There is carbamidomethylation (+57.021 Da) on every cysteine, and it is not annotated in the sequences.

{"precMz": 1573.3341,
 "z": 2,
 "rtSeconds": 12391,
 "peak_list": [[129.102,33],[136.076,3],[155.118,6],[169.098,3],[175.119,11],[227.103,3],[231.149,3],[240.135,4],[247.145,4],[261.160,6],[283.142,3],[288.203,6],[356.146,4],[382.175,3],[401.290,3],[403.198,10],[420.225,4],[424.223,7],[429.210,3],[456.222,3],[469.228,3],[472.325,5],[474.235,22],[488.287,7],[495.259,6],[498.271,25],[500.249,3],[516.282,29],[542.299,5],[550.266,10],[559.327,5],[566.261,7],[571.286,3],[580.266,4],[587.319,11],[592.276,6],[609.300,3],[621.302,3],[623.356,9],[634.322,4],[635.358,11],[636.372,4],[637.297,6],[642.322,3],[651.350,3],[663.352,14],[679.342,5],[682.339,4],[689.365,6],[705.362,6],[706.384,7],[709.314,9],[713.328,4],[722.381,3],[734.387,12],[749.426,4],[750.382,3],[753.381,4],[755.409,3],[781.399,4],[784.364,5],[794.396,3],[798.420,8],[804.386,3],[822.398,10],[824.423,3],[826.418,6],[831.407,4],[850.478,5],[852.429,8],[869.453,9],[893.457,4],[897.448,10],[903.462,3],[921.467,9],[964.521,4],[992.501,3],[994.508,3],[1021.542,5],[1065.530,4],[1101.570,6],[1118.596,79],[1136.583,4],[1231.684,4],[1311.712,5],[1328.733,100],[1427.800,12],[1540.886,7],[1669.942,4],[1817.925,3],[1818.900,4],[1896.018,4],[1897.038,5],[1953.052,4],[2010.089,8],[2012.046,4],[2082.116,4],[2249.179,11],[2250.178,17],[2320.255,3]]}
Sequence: [Gln->pyro-Glu]-QYKLFYAPAAGGPEELVPIPGNTNYAILR (prob. 0.99)
Modifications: cyclisation to pyroglutamate on the N-terminus; Elemental formula: C148H221N35O41; Calculated monoisotopic mass: 3144.6284 Da; Share of listed intensity explained: 61%; Source protein: Collagen alpha-1(XII) chain (COL12A1, Q99715); Location: 1873-1901; Species: Homo sapiens; Precursor neutral mass: 3144.654 Da
Fragment annotation:
m/z 136.076: immonium Y
m/z 169.098: int. AP
m/z 175.119: y1+
m/z 227.103: int. PE
m/z 240.135: int. APA
m/z 261.160: int. LF
m/z 283.142: int. AGGP
m/z 288.203: y2+
m/z 356.146: int. PEE
m/z 382.175: int. FYA
m/z 401.290: y3+
m/z 403.198: b3+
m/z 424.223: int. LFY
m/z 469.228: int. PEEL
m/z 472.325: y4+
m/z 488.287: a4+
m/z 495.259: int. LFYA
m/z 498.271: b4-H2O+
m/z 516.282: b4+
m/z 635.358: a5+
m/z 663.352: b5+
m/z 749.426: y6+
m/z 798.420: a6+
m/z 826.418: b6+
m/z 850.478: y7+
m/z 869.453: a7+
m/z 897.448: b7+
m/z 964.521: y8+
m/z 994.508: b8+
m/z 1021.542: y9+
m/z 1065.530: b9+
m/z 1101.570: y10-NH3+
m/z 1118.596: y10+
m/z 1136.583: b10+
m/z 1231.684: y11+
m/z 1311.712: y12-NH3+
m/z 1328.733: y12+
m/z 1427.800: y13+
m/z 1540.886: y14+
m/z 1669.942: y15+
m/z 1817.925: b17+
m/z 1896.018: y17+
m/z 1953.052: y18+
m/z 2010.089: y19+
m/z 2249.179: y22+
m/z 2250.178: y22+ isotope
m/z 2320.255: y23+

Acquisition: Organism of origin: Homo sapiens. Sample details: material: breast tumour tissue (FFPE) spiked with super-SILAC mix. The protein sample was treated with trypsin for digestion. MS/MS fragmentation: HCD.